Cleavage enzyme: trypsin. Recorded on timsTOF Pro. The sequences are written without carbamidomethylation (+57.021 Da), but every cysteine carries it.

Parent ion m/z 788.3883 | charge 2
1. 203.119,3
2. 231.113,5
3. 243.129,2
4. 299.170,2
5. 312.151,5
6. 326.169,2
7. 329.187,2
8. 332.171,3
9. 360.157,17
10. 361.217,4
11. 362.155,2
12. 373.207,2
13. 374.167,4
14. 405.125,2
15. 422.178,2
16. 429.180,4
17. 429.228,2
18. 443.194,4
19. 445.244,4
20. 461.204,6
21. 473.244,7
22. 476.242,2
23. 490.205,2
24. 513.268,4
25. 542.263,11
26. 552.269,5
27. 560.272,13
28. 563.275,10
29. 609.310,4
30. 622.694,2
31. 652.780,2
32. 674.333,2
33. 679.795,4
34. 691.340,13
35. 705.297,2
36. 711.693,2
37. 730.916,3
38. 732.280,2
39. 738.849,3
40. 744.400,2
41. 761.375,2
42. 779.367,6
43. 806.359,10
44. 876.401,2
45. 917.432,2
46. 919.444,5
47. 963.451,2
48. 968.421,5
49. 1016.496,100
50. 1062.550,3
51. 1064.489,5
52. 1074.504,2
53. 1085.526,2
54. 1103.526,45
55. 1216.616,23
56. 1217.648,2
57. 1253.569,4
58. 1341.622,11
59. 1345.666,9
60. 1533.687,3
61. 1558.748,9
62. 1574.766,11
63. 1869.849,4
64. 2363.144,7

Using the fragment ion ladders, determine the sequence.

Precursor m/z 788.3883, charge 2+, neutral mass 1574.762 Da.

Here is the y series, read from the C-terminus and starting from water plus a proton (19.018):
y ion 361.217: +342.199 = a gap that fits R + W (order open)
y ion 476.242: +115.025 = D
y ion 563.275: +87.033 = S
y ion 691.340: +128.065 = Q
y ion 806.359: +115.019 = D
y ion 919.444: +113.085 = L/I
y ion 1016.496: +97.052 = P
y ion 1103.526: +87.030 = S
y ion 1216.616: +113.090 = L/I
y ion 1345.666: +129.050 = E
Last y -> MH+ (whole peptide): 230.10 = a gap that fits E + T, or M + V (order open)

The b-ion series, read from the N-terminus, with a start of 1.007 (one proton):
b2 231.113: +230.106 = a gap that fits E + T, or M + V (order open)
b3 360.157: +129.044 = E
b4 473.244: +113.087 = L/I
b5 560.272: +87.028 = S

What the steps support is [230.106 Da]ELSPLDQSD[342.199 Da]; they leave the rest open. L is written for L/I.

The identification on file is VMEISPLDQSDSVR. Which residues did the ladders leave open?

VM weighs 230.109, for the gap of 230.106.
SVR weighs 342.202, for the gap of 342.199.
Its calculated mass is 1574.761 Da, and the precursor gives 1574.762.

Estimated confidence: near certain, 99%
Fragment assignments: 1016.496 y9 | 1103.526 y10 | 1216.616 y11 | 360.157 b3 | 691.340 y6 | 560.272 b5 | 542.263 b5-H2O | 806.359 y7 | 563.275 y5 | 1345.666 y12 | 473.244 b4 | 461.204 internal-MEIS | 231.113 b2 | 919.444 y8 | 552.269 y10(2+) | 361.217 y3 | 445.244 a4 | 738.849 y13(2+) | 203.119 a2 | 1085.526 y10-H2O | 476.242 y4 | 326.169 internal-PLD